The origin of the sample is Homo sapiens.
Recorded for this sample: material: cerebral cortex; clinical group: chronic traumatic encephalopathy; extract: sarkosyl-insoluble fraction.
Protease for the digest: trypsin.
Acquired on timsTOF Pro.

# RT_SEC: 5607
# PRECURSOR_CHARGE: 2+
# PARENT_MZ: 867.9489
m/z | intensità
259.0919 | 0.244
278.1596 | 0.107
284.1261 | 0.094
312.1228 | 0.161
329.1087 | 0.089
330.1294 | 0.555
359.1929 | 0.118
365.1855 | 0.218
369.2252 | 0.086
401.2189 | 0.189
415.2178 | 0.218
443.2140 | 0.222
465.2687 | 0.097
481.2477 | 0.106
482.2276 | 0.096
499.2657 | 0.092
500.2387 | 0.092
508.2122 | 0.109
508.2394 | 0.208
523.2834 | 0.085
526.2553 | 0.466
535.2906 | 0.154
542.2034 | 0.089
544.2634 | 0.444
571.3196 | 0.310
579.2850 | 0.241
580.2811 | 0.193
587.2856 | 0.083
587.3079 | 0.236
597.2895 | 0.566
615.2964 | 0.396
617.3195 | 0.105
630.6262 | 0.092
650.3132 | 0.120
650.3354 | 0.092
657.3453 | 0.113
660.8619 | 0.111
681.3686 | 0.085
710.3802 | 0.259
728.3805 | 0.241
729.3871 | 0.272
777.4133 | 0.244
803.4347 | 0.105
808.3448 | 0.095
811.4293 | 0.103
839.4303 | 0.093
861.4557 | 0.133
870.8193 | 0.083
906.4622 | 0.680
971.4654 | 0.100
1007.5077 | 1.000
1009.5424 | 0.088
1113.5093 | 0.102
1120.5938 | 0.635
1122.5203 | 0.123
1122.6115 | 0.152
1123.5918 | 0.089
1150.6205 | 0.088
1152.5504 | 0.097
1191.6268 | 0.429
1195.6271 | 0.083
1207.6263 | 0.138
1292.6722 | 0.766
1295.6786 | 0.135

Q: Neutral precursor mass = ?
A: The value is 1733.883 Da, the product of (m/z − 1.00728) and 2.

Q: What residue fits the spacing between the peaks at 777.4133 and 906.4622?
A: The spacing comes out at 129.0489. That corresponds to glutamate (E), residue mass 129.0426.

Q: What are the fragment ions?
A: 259.0919 [b2], 312.1228 [b3-H2O], 330.1294 [b3], 365.1855 [y3], 415.2178 [a4], 443.2140 [b4], 526.2553 [b5-H2O], 535.2906 [y5], 544.2634 [b5], 587.3079 [y11-H2O²⁺], 597.2895 [b6-H2O], 615.2964 [b6], 710.3802 [b7-H2O], 728.3805 [b7], 777.4133 [y7], 803.4347 [y15²⁺], 811.4293 [b8-H2O], 906.4622 [y8], 1007.5077 [y9], 1120.5938 [y10], 1191.6268 [y11], 1292.6722 [y12]

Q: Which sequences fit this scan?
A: EEALTAITEELAVSMK [confident, 99%]